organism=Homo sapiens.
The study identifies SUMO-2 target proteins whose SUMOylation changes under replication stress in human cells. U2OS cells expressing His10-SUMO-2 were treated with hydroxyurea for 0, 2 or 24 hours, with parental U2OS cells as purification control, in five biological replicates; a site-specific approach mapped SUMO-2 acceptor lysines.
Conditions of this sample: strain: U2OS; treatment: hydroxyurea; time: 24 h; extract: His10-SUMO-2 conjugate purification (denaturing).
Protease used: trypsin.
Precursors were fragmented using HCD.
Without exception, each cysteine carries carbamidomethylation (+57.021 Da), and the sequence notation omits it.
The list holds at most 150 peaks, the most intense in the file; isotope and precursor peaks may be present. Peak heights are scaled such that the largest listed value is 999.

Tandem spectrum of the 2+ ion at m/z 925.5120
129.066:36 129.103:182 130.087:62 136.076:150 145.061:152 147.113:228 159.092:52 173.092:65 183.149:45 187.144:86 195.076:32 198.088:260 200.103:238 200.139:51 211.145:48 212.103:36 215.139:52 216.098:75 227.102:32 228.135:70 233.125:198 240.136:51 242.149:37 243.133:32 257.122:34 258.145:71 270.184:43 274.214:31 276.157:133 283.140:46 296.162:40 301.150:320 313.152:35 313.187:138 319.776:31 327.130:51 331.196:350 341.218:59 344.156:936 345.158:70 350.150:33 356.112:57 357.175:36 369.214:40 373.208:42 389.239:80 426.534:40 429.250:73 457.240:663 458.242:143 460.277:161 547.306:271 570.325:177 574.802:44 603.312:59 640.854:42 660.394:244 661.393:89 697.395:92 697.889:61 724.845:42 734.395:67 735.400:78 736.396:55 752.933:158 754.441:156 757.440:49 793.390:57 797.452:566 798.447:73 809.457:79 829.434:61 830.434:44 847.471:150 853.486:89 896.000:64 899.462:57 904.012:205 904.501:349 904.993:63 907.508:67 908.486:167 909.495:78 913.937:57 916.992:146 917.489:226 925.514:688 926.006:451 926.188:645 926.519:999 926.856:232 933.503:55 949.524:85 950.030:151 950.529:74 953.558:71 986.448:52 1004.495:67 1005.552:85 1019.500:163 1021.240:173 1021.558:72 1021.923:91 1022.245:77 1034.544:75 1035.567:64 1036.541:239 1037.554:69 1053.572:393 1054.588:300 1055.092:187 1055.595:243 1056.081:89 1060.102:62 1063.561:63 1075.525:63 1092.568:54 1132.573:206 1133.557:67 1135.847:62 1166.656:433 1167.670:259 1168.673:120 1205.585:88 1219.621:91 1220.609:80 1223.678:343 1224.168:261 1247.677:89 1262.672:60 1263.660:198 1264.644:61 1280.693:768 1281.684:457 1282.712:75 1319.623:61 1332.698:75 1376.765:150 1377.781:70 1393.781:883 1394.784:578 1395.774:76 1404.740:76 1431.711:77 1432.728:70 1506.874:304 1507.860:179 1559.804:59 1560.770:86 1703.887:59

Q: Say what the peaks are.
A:
344.16,b3
1393.78,y12
1280.69,y11
925.51,parent^2
457.24,b4
1394.78,y12 iso1
797.45,b7
1166.66,y10
1053.57,b9
1506.87,y13
547.31,y5
198.09,b2-H2O
1167.67,y10 iso1
660.39,y6
1036.54,b9-NH3
200.10,AQ internal
147.11,y1
917.49,parent-NH3^2 iso1
1263.66,y11-NH3
129.10,y1-H2O
570.33,b5
908.49,b8-NH3
460.28,y4
145.06,b1
1376.77,y12-NH3
916.99,parent-NH3^2
458.24,b4 iso1
313.19,AQI internal
276.16,y2
1168.67,y10 iso2
697.40,y12^2
853.49,y15^2
661.39,y6 iso1
389.24,y3
809.46,y14-NH3^2
909.50,b8-NH3 iso1
216.10,b2
258.15,y2-H2O
345.16,b3 iso1
228.14,LN internal
907.51,b8-H2O
1035.57,b9-H2O
130.09,y1-NH3
341.22,ILN internal
215.14,LE-CO internal
200.14,LN-CO internal
327.13,b3-NH3
640.85,y11^2
242.15,QI internal
243.13,LE internal

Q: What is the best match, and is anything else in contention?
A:
1. (carb)-TAQILNLQQHLSALEK, probability 99%

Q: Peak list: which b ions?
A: b1, b2, b3, b4, b5, b7 and b9.

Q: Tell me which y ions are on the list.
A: y1, y2, y3, y4, y5, y6, y10, y11, y12, y13 and y15.

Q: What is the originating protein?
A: Structural maintenance of chromosomes protein 6 (SMC6, Q96SB8), residues 679 to 694.

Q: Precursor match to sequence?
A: By calculation the m/z is 925.5102, which means an error of +2.0 ppm.